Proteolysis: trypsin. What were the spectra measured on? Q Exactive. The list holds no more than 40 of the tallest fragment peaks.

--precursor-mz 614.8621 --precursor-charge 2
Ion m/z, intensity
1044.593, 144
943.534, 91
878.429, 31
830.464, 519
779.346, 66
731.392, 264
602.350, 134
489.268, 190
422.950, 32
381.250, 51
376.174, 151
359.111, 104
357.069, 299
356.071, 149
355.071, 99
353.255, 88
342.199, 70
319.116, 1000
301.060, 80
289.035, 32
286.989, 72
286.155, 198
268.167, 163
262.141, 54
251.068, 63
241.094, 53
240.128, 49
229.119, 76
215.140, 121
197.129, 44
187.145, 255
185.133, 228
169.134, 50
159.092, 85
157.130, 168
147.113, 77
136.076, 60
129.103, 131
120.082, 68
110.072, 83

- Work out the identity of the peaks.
  y1 (147.113) | y2 (262.141) | y4 (489.268) | y5 (602.350) | y6 (731.392) | y7 (830.464) | y8 (943.534) | y9 (1044.593) | y1-H2O (129.103) | b3-H2O (268.167) | b4-H2O (381.250)

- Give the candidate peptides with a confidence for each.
  #1 LATIVEILNDK [confident, 99%]

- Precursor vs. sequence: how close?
  m/z (calc) = 614.8610; error = +1.8 ppm.

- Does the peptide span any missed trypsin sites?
  None present.